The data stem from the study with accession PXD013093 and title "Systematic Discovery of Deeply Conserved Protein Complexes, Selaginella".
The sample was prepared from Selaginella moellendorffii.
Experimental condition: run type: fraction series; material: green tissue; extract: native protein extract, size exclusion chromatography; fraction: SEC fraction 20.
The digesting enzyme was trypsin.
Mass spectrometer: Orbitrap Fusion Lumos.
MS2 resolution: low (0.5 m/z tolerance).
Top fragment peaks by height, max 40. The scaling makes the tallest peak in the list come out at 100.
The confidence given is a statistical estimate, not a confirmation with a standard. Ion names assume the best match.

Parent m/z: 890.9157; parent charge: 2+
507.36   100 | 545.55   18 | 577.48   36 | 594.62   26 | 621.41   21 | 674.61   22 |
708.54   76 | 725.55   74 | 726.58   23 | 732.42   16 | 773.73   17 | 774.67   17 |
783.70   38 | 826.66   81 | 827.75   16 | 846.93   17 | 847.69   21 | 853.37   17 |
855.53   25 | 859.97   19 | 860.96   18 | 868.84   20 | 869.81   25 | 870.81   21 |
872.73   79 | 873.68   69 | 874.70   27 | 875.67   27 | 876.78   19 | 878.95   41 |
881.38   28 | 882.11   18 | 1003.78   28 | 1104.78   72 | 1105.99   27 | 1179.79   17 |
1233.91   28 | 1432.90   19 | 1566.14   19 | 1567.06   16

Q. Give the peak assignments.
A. y5 at 545.55 | y6 at 674.61 | y7 at 773.73 | y9 at 1003.78 | y10 at 1104.78 | y11 at 1233.91 | y13 at 1566.14 | y13²⁺ at 783.70 | y14²⁺ at 847.69 | b12-H2O at 1432.90 | precursor-H2O²⁺ at 882.11 | y13 isotope at 1567.06

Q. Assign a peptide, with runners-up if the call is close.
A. SQNW(diox)ETDDVETIALK
Chance of being right: 90%

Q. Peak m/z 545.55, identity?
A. The annotation at m/z 545.55 is y5, which stands for the last 5 residues (TIALK), charge 1+.